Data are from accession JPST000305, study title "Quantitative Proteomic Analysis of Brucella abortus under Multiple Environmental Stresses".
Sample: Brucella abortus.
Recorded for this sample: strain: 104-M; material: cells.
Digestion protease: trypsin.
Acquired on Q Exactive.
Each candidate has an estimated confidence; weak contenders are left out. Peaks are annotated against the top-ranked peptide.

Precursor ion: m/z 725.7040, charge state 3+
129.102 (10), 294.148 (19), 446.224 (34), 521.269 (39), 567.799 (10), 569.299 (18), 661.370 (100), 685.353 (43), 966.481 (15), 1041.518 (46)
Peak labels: y11 (1041.518) | y7 (685.353) | y11²⁺ (521.269) | y4 (446.224) | b9 (966.481) | b11²⁺ (567.799) | y1-H2O (129.102)
Best hit: KPDEAKPEAPAPSATPAAPSDK [60%]; else another sequence or form [40%]
Precursor neutral mass: 2174.090 Da